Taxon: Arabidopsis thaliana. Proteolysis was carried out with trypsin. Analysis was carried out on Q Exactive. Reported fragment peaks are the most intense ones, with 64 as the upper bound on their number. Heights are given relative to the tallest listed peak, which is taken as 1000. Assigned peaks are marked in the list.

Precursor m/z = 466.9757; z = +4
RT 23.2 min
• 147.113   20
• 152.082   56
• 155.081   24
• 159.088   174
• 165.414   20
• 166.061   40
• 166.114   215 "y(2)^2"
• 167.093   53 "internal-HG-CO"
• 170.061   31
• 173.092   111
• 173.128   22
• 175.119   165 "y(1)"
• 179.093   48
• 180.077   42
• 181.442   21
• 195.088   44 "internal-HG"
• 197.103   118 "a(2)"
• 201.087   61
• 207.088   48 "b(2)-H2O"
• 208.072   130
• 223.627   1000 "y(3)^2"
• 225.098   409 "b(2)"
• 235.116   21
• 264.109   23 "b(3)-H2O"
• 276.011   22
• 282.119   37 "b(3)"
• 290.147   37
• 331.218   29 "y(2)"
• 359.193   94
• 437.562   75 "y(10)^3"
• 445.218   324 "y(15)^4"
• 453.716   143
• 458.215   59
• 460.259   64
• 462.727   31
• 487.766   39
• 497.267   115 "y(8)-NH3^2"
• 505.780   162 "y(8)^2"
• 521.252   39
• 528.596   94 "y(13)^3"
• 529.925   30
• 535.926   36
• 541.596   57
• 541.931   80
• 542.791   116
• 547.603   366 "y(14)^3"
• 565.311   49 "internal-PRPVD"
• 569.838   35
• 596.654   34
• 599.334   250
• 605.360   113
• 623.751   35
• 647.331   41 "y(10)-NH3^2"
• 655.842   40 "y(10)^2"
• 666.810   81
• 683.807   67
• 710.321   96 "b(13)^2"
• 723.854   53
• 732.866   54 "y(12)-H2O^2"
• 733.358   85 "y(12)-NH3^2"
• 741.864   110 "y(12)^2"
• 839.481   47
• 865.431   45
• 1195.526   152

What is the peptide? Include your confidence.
{"SHGTGDNWPRPVDDRR": "very high"}